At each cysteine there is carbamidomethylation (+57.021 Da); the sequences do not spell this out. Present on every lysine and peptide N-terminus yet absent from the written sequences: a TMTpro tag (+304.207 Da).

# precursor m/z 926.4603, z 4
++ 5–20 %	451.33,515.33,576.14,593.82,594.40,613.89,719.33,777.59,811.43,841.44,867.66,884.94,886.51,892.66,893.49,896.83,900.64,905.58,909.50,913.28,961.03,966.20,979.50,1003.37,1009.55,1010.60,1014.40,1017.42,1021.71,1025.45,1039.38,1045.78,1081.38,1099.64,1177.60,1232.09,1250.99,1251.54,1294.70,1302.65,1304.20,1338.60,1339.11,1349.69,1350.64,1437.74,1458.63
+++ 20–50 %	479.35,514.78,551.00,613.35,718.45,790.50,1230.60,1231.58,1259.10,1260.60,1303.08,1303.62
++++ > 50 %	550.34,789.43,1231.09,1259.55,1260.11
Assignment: AEAAAAPAAASGPNQMSFTFASPTQVFFNGANVR, 90%
Mods: only the fixed ones
Formula: C158[13C]7H249N43[15N]2O50S
Precursor error: -2.7 ppm
Bond coverage: 9 of 33
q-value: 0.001
Species: Homo sapiens
Neutral mass: 3701.812 Da
Specificity: one end was not made by the enzyme
Order not fixed by the main ion series: A1-A5, P13-S22, P23-F27, F28-R34
Ion assignments:
mz,ion
777.59,y7
1349.69,y12
1231.09,y22^2+
1259.55,y23^2+
1303.08,y24^2+
1338.60,y25^2+
718.45,b5
789.43,b6
886.51,b7
514.78,b9^2+
1099.64,b10
550.34,b10^2+
1177.60,b22^2+
613.35,y6-NH3
1010.60,b9-H2O
1437.74,b14-NH3
719.33,b5 isotope
790.50,b6 isotope
1350.64,y12 isotope

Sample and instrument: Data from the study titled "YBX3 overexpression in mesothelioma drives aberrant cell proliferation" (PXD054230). Taxon: Homo sapiens. Sample conditions: material: cultured cells; mixed conditions: mesothelioma patient-derived cell lines 7T, 8T, 13T and healthy primary control cells. Cleaved with trypsin. Instrument and fragmentation method: Orbitrap Fusion Lumos, CID. The fragment scans are low resolution (about ±0.5 m/z).